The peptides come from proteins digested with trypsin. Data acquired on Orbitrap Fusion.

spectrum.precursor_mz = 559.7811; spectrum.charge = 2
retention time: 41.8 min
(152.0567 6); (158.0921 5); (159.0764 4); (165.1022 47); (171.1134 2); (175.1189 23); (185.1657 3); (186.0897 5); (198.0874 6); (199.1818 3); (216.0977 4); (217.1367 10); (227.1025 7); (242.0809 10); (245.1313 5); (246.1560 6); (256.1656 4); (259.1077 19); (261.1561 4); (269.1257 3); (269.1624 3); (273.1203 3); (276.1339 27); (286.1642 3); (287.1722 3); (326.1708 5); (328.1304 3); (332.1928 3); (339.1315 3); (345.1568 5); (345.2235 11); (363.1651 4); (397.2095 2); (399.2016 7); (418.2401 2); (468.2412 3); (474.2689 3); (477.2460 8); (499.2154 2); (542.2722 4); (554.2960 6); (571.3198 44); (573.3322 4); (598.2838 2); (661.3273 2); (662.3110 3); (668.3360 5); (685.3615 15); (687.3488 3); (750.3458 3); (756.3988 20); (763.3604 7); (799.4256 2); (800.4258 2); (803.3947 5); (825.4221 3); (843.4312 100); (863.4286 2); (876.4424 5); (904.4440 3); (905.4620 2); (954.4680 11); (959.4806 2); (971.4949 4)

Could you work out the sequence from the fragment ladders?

Given a precursor m/z of 559.7811 and a charge of 2+, the neutral mass equals 1117.548 Da.

The y-ion series, read from the C-terminus, with a start of 19.018 (water plus a proton):
y1 175.1189: +156.1011 = R
y2 246.1560: +71.0371 = A
y3 345.2235: +99.0675 = V
y4 474.2689: +129.0454 = E
y5 571.3198: +97.0509 = P
y6 685.3615: +114.0417 = N
y7 756.3988: +71.0373 = A
y8 843.4312: +87.0324 = S
y9 971.4949: +128.0637 = Q
From the end of the y ladder to the whole peptide (MH+): 147.06 = F

From a start of one proton (1.007), the b ions read from the N-terminal end:
b2 276.1339: +275.1266 = a gap consistent with F + Q, or K + M(+15.99)
b3 363.1651: +87.0312 = S

The matching sequence is FQSANPEVAR, which has a calculated mass of 1117.552 Da.

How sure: 99%
Peak identities:
  158.0921 y1-NH3+
  171.1134 VA internal
  175.1189 y1+
  227.1025 PE internal
  246.1560 y2+
  259.1077 b2-NH3+
  273.1203 SAN internal
  276.1339 b2+
  286.1642 y5++
  326.1708 PEV internal
  345.1568 b3-H2O+
  345.2235 y3+
  363.1651 b3+
  397.2095 PEVA internal
  474.2689 y4+
  477.2460 y9-H2O++
  554.2960 y5-NH3+
  571.3198 y5+
  668.3360 y6-NH3+
  685.3615 y6+
  756.3988 y7+
  825.4221 y8-H2O+
  843.4312 y8+
  954.4680 y9-NH3+
  971.4949 y9+
Another precursor seems to contribute: GTGVDDAGLANK/2 at m/z 559.28, with b2+ 159.0764, b3+ 216.0977, y2+ 261.1561, y3+ 332.1928, y6+ 573.3322, y8+ 803.3947, y10+ 959.4806